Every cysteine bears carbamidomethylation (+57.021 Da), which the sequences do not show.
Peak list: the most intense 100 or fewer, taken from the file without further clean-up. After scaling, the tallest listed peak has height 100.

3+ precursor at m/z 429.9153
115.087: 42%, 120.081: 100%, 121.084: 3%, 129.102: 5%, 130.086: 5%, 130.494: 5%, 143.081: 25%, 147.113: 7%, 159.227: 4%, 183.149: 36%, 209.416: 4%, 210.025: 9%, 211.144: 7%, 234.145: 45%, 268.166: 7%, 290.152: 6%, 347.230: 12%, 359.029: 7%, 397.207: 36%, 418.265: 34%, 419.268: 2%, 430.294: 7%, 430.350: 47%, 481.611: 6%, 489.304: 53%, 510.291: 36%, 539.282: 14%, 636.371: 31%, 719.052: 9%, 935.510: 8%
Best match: AAPLGELFAALSK
Match probability: 0.99
PTMs: none
Elemental formula: C60H98N14O17
Theoretical neutral mass: 1286.7234 Da
Precursor error: +0.5 ppm
Matched intensity: 84%
Bonds covered: 9 of 12
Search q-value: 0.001
From protein: CBS domain containing protein (ACA1_088950, L8GVN6)
Measured neutral mass: 1286.724 Da
Residues the ladder does not order: P3-L4, G5-E6
Labelled peaks: y1 (147.113), y2 (234.145), y3 (347.230), y4 (418.265), y5 (489.304), y6 (636.371), y9 (935.510), b2 (143.081), b6 (539.282), y1-H2O (129.102), y1-NH3 (130.086), a2 (115.087), int(PL-CO) (183.149), int(PL) (211.144), int(PLG) (268.166), int(FAA) (290.152), int(PLGE) (397.207), int(PLGEL) (510.291), imm F (120.081), imm F+i (121.084), y4+i (419.268)

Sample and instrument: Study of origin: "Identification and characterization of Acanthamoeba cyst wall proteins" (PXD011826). Sampled organism(s): Acanthamoeba castellanii str. Neff. Sample conditions: strain: Neff; material: purified mature cyst walls. The digesting enzyme was trypsin.